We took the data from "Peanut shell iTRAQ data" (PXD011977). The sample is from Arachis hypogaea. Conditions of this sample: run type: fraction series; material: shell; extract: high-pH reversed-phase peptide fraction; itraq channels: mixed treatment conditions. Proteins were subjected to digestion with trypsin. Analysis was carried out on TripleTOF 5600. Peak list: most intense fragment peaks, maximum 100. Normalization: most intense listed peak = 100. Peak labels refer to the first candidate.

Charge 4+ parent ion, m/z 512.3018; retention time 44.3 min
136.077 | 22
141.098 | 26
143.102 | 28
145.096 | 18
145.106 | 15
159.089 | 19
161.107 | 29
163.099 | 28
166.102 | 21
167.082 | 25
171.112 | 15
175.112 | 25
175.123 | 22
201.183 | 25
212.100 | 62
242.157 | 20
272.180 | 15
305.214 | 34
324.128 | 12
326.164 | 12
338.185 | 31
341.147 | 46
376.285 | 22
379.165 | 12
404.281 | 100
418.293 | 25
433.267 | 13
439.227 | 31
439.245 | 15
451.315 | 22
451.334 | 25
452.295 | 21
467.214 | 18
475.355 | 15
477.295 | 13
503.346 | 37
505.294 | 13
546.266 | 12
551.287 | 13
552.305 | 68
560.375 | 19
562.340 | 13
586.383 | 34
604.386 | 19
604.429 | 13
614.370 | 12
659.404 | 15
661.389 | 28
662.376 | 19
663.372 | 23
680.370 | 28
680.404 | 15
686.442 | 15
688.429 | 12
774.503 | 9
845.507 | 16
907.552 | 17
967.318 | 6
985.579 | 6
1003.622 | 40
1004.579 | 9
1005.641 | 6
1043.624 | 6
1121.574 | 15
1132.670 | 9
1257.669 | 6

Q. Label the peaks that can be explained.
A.
136.077	Y immonium
338.185	y2
376.285	a1
404.281	b1
439.227	y3
475.355	a2
503.346	b2
552.305	y4
586.383	b3-H2O
604.386	b3
663.372	y11-H2O 2+
680.370	y5
985.579	y8-H2O
1043.624	b7

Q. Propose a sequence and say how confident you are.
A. [iTRAQ8plex]-VVTVPNEPLLQLTYR
P(correct): 99%
Alternative assignments: none close

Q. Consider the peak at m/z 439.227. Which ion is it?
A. At m/z 439.227 the ion is y3, which denotes the last 3 residues (TYR), charge 1+.

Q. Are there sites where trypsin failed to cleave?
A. None.

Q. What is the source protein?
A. ENTH domain-containing protein (Ahy_B03g061920, A0A444ZSD6), residues 313 to 327.

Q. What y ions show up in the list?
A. y2, y3, y4 and y5.